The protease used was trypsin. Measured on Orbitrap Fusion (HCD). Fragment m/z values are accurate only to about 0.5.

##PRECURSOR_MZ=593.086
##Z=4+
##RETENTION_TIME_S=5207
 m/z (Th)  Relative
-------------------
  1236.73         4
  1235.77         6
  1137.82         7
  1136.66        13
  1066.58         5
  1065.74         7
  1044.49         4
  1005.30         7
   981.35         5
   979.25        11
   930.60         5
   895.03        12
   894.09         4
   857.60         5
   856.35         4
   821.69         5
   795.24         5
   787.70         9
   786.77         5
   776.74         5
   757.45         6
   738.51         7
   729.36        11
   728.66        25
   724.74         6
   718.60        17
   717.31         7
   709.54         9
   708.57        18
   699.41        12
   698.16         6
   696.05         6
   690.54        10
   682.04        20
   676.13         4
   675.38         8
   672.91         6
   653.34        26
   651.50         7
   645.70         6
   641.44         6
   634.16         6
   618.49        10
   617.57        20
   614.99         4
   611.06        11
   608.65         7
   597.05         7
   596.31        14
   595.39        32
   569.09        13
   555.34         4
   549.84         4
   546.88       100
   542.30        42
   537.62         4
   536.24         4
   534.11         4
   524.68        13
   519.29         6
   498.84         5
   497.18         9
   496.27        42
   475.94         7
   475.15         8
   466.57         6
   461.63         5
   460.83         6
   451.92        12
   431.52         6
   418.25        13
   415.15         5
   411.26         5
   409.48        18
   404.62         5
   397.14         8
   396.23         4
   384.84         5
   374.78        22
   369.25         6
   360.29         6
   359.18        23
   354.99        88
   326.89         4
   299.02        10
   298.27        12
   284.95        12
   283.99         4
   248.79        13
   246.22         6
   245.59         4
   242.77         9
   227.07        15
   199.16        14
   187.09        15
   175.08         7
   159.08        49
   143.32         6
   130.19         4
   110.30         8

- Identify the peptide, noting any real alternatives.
  SVPEGITLHSLVADELLVHLAR
Confidence: firm

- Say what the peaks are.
  354.99: y6(2+) | 159.08: a2 | 496.27: y4 | 595.39: y5 | 653.34: b13(2+) or y18(3+) | 728.66: y20(3+) | 359.18: y3 | 617.57: b12(2+) | 708.57: y6 | 718.60: y13(2+) | 187.09: b2 | 596.31: y5 13C | 248.79: y4(2+) | 569.09: y10(2+) | 1136.66: y10 | 298.27: y5(2+) | 979.25: y18(2+) | 709.54: y6 13C | 497.18: y4 13C | 1137.82: y10 13C | 1065.74: y9 | 175.08: y1 | 246.22: y2 | 360.29: y3 13C | 1235.77: y11 | 411.26: y7(2+) | 1066.58: y9 13C | 1236.73: y11 13C | 555.34: a6 | 894.09: y16(2+)